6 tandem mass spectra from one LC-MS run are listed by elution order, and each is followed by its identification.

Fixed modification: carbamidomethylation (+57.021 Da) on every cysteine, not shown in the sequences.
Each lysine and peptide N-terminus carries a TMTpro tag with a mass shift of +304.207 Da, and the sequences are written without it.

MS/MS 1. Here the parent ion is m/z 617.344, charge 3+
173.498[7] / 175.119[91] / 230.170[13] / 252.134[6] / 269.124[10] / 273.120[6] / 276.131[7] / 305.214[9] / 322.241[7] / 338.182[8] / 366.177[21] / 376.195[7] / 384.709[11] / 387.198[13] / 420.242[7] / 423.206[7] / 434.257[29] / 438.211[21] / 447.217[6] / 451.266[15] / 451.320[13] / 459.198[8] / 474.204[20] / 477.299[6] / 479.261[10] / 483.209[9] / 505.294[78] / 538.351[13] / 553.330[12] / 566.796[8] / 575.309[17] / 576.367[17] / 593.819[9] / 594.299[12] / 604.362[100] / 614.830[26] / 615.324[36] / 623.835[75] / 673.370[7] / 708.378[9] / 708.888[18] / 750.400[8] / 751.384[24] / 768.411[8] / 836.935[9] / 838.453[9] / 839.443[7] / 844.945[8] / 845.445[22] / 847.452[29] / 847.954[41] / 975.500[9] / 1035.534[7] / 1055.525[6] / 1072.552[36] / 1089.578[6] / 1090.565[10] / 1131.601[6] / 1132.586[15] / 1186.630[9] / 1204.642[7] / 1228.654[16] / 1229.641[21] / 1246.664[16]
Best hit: EAVPPGNLPQRPDR
ID confidence: 99%
Labelled peaks:
* 175.119 = y1
* 252.134 = internal PPG
* 269.124 = internal PGN
* 273.120 = y2-NH3
* 305.214 = cleaved tag
* 366.177 = internal PPGN
* 376.195 = y6-NH3^2
* 384.709 = y6^2
* 387.198 = y3
* 434.257 = b1
* 477.299 = a2
* 479.261 = internal PPGNL
* 505.294 = b2
* 566.796 = y10-NH3^2
* 575.309 = y10^2
* 576.367 = a3
* 594.299 = internal PQRPD
* 604.362 = b3
* 614.830 = y11-H2O^2
* 615.324 = y11-NH3^2
* 623.835 = y11^2
* 673.370 = y12^2
* 708.888 = y13^2
* 750.400 = y6-H2O
* 751.384 = y6-NH3
* 768.411 = y6
* 838.453 = b13^2
* 1035.534 = y9-NH3
* 1131.601 = y10-H2O
* 1132.586 = y10-NH3
* 1228.654 = y11-H2O
* 1229.641 = y11-NH3
* 1246.664 = y11

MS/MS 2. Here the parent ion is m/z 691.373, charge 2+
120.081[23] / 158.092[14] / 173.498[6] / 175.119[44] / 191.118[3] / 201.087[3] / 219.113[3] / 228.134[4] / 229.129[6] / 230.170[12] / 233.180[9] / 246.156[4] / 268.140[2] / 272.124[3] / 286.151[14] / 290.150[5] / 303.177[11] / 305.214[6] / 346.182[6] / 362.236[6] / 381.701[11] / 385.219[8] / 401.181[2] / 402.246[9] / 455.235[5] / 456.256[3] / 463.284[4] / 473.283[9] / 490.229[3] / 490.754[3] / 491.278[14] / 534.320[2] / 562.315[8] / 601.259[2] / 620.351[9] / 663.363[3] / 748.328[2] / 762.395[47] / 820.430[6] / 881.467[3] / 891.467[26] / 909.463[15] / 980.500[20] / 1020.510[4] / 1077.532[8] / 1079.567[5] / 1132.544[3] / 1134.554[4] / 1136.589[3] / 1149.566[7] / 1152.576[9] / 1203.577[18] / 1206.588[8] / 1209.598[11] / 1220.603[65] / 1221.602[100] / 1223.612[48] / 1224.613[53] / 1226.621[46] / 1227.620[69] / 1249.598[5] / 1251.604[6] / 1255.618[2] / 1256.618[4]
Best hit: GEAEAFAVGAR
ID confidence: 99%
Taxon: Rattus norvegicus
Labelled peaks:
* 120.081 = immonium F
* 158.092 = y1-NH3
* 175.119 = y1
* 228.134 = internal AVG
* 229.129 = y2-NH3
* 246.156 = y2
* 272.124 = internal AEA
* 286.151 = y3-NH3
* 290.150 = internal AFA
* 303.177 = y3
* 305.214 = cleaved tag
* 362.236 = b1
* 385.219 = y4-NH3
* 402.246 = y4
* 456.256 = y5-NH3
* 463.284 = a2
* 473.283 = y5
* 491.278 = b2
* 534.320 = a3
* 562.315 = b3
* 620.351 = y6
* 762.395 = b5
* 820.430 = y8
* 881.467 = a6
* 891.467 = y9
* 909.463 = b6
* 980.500 = b7
* 1020.510 = y10
* 1079.567 = b8
* 1136.589 = b9

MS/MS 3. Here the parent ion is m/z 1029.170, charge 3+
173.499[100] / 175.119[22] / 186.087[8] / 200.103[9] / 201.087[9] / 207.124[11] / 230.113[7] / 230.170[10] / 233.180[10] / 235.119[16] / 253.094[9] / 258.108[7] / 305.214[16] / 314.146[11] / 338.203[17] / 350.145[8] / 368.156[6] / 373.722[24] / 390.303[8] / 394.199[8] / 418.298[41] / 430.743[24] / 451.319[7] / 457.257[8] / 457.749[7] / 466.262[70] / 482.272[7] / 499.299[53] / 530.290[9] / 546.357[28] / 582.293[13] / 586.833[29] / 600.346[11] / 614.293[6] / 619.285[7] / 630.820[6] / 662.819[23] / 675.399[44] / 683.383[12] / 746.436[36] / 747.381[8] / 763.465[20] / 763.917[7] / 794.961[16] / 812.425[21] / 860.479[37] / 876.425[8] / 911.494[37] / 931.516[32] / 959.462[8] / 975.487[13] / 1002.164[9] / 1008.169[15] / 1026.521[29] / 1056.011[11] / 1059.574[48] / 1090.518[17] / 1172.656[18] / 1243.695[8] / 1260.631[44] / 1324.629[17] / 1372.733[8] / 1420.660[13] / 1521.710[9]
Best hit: LQEANAQLAEQTCPHDVEM(+15.99)TPVQR
ID confidence: 99%
Taxon: Rattus norvegicus
Labelled peaks:
* 175.119 = y1
* 186.087 = internal AN
* 200.103 = internal AQ
* 201.087 = internal EA
* 207.124 = internal PH-CO
* 230.113 = internal QT
* 235.119 = internal PH
* 253.094 = internal HD
* 258.108 = internal QE
* 305.214 = cleaved tag
* 314.146 = internal NAQ
* 350.145 = internal PHD
* 390.303 = a1
* 418.298 = b1
* 482.272 = y4-NH3
* 499.299 = y4
* 546.357 = b2
* 582.293 = y10-CH4SO^2
* 600.346 = y5
* 614.293 = y10^2
* 630.820 = y11-CH4SO^2
* 662.819 = y11^2
* 675.399 = b3
* 683.383 = y6-CH4SO
* 746.436 = b4
* 747.381 = y6
* 812.425 = y7-CH4SO
* 860.479 = b5
* 876.425 = y7
* 911.494 = y8-CH4SO
* 931.516 = b6
* 975.487 = y8
* 1026.521 = y9-CH4SO
* 1056.011 = b16^2
* 1059.574 = b7
* 1090.518 = y9
* 1172.656 = b8
* 1243.695 = b9
* 1260.631 = y11-CH4SO
* 1324.629 = y11
* 1372.733 = b10
* 1420.660 = y12-CH4SO
* 1521.710 = y13-CH4SO

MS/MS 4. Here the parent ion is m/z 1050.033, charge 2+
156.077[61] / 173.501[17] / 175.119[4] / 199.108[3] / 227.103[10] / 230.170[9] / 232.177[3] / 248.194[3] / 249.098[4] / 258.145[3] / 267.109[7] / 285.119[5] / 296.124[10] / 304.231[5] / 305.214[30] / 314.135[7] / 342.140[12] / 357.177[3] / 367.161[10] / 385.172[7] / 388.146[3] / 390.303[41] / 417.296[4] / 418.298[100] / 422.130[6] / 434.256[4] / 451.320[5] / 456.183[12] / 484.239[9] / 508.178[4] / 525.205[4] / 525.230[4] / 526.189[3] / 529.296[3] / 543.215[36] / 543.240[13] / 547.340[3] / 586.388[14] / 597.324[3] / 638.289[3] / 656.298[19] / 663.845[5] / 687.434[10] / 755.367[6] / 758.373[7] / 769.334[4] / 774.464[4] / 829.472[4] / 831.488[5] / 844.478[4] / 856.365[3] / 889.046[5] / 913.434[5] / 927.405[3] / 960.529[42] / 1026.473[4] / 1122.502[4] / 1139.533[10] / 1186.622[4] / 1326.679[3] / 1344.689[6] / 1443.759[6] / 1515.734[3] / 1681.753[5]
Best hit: LPATSGEPESAVISNGEH
ID confidence: 99%
Taxon: Rattus norvegicus
Labelled peaks:
* 156.077 = y1
* 199.108 = internal EP-CO
* 227.103 = internal EP
* 258.145 = internal SAV
* 267.109 = y2-H2O
* 285.119 = y2
* 296.124 = internal PES-H2O
* 305.214 = cleaved tag
* 314.135 = internal PES
* 342.140 = y3
* 357.177 = internal PATS
* 385.172 = internal PESA
* 388.146 = internal SNGE
* 390.303 = a1
* 418.298 = b1
* 456.183 = y4
* 484.239 = internal PESAV
* 525.205 = y5-H2O
* 526.189 = y5-NH3
* 543.215 = y5
* 543.240 = internal PATSGE
* 586.388 = b3
* 597.324 = internal PESAVI
* 638.289 = y6-H2O
* 656.298 = y6
* 687.434 = b4
* 755.367 = y7
* 774.464 = b5
* 831.488 = b6
* 913.434 = y9
* 960.529 = b7
* 1122.502 = y11-NH3
* 1139.533 = y11
* 1186.622 = b9
* 1326.679 = b11-H2O
* 1344.689 = b11
* 1443.759 = b12
* 1681.753 = y17

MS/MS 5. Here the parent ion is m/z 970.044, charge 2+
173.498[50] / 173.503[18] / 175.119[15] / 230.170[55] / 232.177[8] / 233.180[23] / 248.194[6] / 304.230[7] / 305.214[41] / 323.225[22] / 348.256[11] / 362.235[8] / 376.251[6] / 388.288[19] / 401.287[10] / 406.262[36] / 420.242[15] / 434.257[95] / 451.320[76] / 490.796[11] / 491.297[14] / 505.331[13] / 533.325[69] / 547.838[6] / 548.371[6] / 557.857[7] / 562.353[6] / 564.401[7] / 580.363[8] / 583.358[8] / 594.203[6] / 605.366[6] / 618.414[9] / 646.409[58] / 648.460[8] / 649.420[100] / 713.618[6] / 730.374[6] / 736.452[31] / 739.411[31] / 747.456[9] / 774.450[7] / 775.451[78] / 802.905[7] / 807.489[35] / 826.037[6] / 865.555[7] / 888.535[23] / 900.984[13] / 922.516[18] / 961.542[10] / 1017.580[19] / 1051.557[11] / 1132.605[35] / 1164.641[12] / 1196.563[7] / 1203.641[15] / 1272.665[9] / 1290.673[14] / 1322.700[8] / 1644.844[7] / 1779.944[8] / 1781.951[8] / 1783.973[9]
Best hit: EVIEIEDASPTK
ID confidence: 99%
Taxon: Rattus norvegicus
Labelled peaks:
* 305.214 = cleaved tag
* 406.262 = a1
* 434.257 = b1
* 451.320 = y1
* 505.331 = a2
* 533.325 = b2
* 618.414 = a3
* 646.409 = b3
* 649.420 = y3
* 736.452 = y4
* 747.456 = a4
* 775.451 = b4
* 807.489 = y5
* 888.535 = b5
* 922.516 = y6
* 961.542 = prec-NH3^2
* 1017.580 = b6
* 1051.557 = y7
* 1132.605 = b7
* 1164.641 = y8
* 1203.641 = b8
* 1272.665 = b9-H2O
* 1290.673 = b9

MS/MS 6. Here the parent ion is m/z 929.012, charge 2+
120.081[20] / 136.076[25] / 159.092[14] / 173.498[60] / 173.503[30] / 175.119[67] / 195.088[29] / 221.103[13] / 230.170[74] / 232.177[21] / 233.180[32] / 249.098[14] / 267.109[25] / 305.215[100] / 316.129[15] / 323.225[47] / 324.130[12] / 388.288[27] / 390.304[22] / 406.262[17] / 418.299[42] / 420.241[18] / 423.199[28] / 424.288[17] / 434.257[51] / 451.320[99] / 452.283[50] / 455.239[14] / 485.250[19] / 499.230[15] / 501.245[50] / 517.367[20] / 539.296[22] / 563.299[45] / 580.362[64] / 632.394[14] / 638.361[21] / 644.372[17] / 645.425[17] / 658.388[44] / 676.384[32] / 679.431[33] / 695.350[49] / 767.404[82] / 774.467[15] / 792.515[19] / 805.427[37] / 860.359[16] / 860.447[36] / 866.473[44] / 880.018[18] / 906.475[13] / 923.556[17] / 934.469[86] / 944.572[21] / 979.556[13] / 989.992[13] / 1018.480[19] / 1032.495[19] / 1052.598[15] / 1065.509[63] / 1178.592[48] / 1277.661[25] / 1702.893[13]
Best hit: EELEEMLVEK
ID confidence: 99%
Taxon: Rattus norvegicus
Labelled peaks:
* 305.215 = cleaved tag
* 406.262 = a1
* 434.257 = b1
* 451.320 = y1
* 563.299 = b2
* 580.362 = y2
* 676.384 = b3
* 679.431 = y3
* 792.515 = y4
* 805.427 = b4
* 906.475 = a5
* 923.556 = y5
* 934.469 = b5
* 1052.598 = y6
* 1065.509 = b6
* 1178.592 = b7
* 1277.661 = b8

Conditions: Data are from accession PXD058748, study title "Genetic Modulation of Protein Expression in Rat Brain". The sample is from Rattus norvegicus. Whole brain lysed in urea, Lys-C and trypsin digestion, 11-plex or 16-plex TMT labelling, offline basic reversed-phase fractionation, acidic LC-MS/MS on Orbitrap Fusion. Conditions of this sample: material: whole brain. Digestion of the proteins employed trypsin. Measured on Orbitrap Fusion (HCD).